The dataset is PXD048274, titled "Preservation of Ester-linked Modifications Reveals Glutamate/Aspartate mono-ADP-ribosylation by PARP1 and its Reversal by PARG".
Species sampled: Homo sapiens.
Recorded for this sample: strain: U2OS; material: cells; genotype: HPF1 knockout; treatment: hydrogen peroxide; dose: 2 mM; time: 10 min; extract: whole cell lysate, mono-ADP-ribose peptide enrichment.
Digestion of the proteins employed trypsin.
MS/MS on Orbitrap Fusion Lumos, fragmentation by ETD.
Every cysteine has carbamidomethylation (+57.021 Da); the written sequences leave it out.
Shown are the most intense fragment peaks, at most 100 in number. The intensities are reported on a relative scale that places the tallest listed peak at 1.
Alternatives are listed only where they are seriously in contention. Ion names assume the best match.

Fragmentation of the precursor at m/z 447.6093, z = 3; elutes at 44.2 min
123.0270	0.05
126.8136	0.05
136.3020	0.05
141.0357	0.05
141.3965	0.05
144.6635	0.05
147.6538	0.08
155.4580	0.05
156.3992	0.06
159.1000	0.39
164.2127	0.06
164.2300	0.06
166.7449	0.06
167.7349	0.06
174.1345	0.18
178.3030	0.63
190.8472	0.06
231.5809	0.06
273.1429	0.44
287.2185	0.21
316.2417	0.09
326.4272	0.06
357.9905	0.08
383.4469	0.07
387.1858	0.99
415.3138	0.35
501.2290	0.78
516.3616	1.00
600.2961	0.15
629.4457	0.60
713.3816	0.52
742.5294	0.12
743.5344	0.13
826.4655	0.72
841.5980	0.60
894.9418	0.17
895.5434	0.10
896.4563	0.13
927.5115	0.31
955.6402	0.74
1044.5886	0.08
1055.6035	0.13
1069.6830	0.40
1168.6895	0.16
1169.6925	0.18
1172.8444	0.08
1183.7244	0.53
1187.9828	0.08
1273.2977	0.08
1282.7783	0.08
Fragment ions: 516.3616 = c4, 387.1858 = z3, 501.2290 = z4, 955.6402 = c8, 826.4655 = z7, 841.5980 = c7, 629.4457 = c5, 1183.7244 = c10, 713.3816 = z6, 273.1429 = z2, 1069.6830 = c9, 159.1000 = z1, 415.3138 = c3, 927.5115 = z8, 287.2185 = c2, 1169.6925 = z10+H, 174.1345 = c1, 1168.6895 = z10, 600.2961 = z5, 1055.6035 = z9, 742.5294 = c6
Candidate sequences:
* RLKTLLVNNNR - secure
Monoisotopic mass: 1339.8048 Da
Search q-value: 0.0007
Organism: Homo sapiens
Residues the ladder does not order: none